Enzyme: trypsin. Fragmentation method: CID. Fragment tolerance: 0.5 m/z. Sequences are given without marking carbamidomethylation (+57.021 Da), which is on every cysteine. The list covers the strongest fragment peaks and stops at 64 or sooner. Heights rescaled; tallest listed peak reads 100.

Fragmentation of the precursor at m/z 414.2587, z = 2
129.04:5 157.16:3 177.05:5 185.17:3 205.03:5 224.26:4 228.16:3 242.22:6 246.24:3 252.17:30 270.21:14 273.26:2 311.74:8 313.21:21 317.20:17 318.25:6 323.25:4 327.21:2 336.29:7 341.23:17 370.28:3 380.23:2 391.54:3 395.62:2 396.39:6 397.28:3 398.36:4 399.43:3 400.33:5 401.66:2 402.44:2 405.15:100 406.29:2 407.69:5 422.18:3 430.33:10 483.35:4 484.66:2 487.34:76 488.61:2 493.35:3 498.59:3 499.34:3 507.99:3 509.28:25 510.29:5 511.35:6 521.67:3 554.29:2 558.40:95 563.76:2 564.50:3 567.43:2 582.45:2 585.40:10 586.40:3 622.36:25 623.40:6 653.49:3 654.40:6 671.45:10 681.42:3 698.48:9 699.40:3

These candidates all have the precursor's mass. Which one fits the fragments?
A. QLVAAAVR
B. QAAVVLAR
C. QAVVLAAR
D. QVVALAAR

The answer is QVVALAAR, option D.

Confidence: secure
Marked peaks: 157.16: y1-H2O, 246.24: y2, 317.20: y3, 380.23: b4-H2O, 398.36: b4, 405.15: precursor-H2O²⁺, 430.33: y4, 493.35: b5-H2O, 511.35: b5, 653.49: b7